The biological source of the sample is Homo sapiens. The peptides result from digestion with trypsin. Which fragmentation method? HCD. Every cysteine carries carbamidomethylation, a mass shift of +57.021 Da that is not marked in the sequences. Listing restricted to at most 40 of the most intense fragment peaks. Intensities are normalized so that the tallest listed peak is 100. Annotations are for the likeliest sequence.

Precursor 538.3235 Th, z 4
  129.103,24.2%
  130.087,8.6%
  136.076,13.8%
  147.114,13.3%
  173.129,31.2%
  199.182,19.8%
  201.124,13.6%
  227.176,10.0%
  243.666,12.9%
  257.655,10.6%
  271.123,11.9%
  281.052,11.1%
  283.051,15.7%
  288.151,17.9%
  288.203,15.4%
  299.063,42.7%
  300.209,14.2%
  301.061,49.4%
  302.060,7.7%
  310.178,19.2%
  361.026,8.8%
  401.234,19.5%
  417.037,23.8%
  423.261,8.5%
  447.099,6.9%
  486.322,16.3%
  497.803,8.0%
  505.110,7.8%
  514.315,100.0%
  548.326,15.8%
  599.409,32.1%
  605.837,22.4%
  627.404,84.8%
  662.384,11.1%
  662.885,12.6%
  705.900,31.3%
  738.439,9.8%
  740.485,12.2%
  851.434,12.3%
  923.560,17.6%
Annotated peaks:
y_1 147.11
y_2 310.18
y_3 423.26
y_6 738.44
y_8 923.56
y_9 2+ 497.80
y_10 2+ 548.33
y_11 2+ 605.84
y_12 2+ 662.38
y_13 2+ 705.90
b_2 288.15
b_3 401.23
b_4 514.32
b_5 627.40
b_6 740.49
y_1-H2O 129.10
y_1-NH3 130.09
b_2-NH3 271.12
a_4 486.32
a_5 599.41
internal LS-CO 173.13
internal IL-CO 199.18
internal LS 201.12
internal IL 227.18
imm(Y) 136.08
y_12 2+ M+1 662.89
Proposed sequence: MRILILSLDTAGKTTILYK
Conf.: 99%
Molecular formula: C98H172N24O27S | Matched intensity: 71% | Bonds covered: 14 of 18 | Protein: ADP-ribosylation factor-like protein 17 (ARL17A, Q8IVW1) | Residues: 18-36 | Protein's organism: Homo sapiens | Neutral mass: 2149.265 Da | Stretches of unproven order: M1-R2, G12-K13, T14-I16